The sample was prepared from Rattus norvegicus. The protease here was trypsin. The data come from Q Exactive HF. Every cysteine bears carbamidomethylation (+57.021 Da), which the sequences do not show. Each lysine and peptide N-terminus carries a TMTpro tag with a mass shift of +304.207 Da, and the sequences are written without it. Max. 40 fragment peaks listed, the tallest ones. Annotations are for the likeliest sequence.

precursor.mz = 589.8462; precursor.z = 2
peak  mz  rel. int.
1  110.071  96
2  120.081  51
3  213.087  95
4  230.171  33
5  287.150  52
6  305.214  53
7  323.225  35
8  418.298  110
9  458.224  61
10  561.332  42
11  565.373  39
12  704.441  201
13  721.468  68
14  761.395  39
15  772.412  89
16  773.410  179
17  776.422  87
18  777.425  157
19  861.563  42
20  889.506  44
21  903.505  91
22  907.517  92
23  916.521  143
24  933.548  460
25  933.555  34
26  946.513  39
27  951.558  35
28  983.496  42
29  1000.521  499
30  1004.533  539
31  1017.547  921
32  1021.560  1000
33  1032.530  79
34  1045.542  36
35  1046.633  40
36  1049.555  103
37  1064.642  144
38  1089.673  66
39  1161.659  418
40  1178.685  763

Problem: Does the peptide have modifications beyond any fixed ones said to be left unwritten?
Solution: No modification to report.

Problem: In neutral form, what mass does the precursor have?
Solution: (m/z − 1.00728) × 2 = 1177.678 Da.

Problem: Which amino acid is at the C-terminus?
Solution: N (asparagine).

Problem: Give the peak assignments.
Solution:
458.224  y4
761.395  y6
418.298  b1
565.373  b2
721.468  b3
933.548  b5
1046.633  b6
704.441  b3-NH3
916.521  b5-NH3
1178.685  precursor
120.081  immonium F
305.214  tag ion

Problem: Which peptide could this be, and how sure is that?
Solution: LFRPDLN
Reliability: very likely

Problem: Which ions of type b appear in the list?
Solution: b1, b2, b3, b5 and b6.

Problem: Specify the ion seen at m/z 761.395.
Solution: m/z 761.395 = y6; the last 6 residues (FRPDLN), charge 1+.